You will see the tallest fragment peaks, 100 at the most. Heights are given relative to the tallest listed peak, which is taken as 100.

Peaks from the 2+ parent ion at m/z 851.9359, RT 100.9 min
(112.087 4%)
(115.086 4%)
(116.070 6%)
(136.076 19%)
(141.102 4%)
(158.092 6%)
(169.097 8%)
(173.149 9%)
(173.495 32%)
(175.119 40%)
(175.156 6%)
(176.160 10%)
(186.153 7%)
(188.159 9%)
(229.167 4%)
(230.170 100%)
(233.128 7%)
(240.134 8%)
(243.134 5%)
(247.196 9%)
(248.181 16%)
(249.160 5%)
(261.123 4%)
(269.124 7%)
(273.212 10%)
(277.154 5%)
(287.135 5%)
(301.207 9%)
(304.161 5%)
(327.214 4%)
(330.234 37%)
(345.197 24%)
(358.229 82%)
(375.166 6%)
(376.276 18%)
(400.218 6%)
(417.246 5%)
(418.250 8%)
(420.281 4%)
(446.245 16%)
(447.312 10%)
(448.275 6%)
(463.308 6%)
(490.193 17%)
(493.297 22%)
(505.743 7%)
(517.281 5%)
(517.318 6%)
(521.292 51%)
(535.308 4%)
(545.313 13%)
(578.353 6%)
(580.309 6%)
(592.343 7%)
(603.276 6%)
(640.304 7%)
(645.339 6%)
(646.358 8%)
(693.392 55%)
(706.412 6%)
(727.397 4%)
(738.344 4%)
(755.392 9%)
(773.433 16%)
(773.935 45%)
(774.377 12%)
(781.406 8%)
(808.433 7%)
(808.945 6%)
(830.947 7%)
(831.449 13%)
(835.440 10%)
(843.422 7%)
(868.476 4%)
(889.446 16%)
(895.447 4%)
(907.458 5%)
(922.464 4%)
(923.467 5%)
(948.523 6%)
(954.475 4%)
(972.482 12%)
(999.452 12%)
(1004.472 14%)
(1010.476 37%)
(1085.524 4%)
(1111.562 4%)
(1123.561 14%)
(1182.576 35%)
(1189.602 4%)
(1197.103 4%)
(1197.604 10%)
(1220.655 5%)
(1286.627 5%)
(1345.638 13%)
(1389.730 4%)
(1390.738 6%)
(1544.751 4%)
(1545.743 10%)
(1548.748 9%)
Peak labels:
112.087  immonium R-NH3
136.076  immonium Y
158.092  y(1)-NH3
175.119  y(1)
230.170  cleaved tag
287.135  y(2)-NH3
304.161  y(2)
330.234  a(1)
358.229  b(1)
375.166  internal-PYN
400.218  y(3)-NH3
417.246  y(3)
490.193  internal-PYND
493.297  a(2)
521.292  b(2)
580.309  y(4)
603.276  internal-PYNDL
693.392  y(5)
781.406  b(4)
843.422  prec-NH3(2+)
895.447  b(5)
922.464  y(7)
1010.476  b(6)
1085.524  y(8)
1123.561  b(7)
1182.576  y(9)
1286.627  b(8)
1345.638  y(10)
Candidates:
1) (tmt)-QYPYNDLYLER: 99%
Calculated mass: 1701.8565 Da; Error: +0.4 ppm; Cleavages seen: 10 of 10; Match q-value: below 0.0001; Precursor neutral mass: 1701.857 Da; Order not shown by the fragments: none
Probably mixed in: (tmt)-DATQEPTPAAAAAEPFDNSTYR, 3+, precursor 851.41. Ions: b(3) 517.281, y(5) 640.304, b(4) 645.339, b(5) 774.377, b(7) 972.482, y(8) 999.452

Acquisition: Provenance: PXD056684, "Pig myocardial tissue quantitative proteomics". Source organism: Sus scrofa domesticus. For digestion, trypsin was used. Instrument and fragmentation method: Orbitrap Fusion, HCD.